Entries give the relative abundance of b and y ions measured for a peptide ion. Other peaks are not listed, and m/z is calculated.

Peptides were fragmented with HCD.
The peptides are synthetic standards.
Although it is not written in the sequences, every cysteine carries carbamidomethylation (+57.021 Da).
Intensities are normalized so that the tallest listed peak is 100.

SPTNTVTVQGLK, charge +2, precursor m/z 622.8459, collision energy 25
147.113	21	y1
185.092	43	b2
260.197	4	y2
286.140	18	b3
317.218	29	y3
400.183	25	b4
445.277	24	y4
501.230	30	b5
530.803	18	y10^2
544.345	17	y5
579.330	93	y11^2
600.299	19	b6
645.393	100	y6
701.346	6	b7
744.461	72	y7
800.415	4	b8
845.509	56	y8
928.473	4	b9
959.552	52	y9
985.495	2	b10
1060.600	47	y10
1098.579	4	b11

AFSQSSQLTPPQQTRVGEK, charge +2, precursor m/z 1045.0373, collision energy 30
219.113	5	b2
306.145	2	b3
333.177	2	y3
434.203	2	b4
521.235	4	b5
570.312	5	y10^2
588.346	2	y5
608.267	2	b6
689.394	5	y6
736.326	6	b7
817.453	2	y7
849.410	6	b8
935.984	5	y17^2
950.458	9	b9
1042.564	9	y9
1139.617	100	y10
1240.664	23	y11
1353.749	9	y12
1481.807	1	y13
1568.839	2	y14
1655.871	2	y15

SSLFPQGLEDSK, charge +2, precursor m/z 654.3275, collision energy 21
175.071	2	b2
234.145	2	y2
288.155	23	b3
349.172	1	y3
435.224	26	b4
437.219	16	y8^2
478.214	2	y4
510.753	14	y9^2
567.295	6	y10^2
648.320	4	y6
660.335	1	b6
776.378	2	y7
873.431	100	y8
1020.500	16	y9
1133.584	2	y10

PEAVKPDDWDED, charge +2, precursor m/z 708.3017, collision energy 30
134.045	10	y1
227.103	84	b2
263.087	14	y2
298.140	70	b3
378.114	13	y3
397.208	66	b4
519.748	14	b9^2
525.303	24	b5
577.262	100	b10^2
641.783	20	b11^2
852.410	22	b8
891.300	54	y7
1019.395	28	y8
1038.489	29	b9
1118.464	16	y9
1153.516	45	b10
1189.501	48	y10
1318.543	20	y11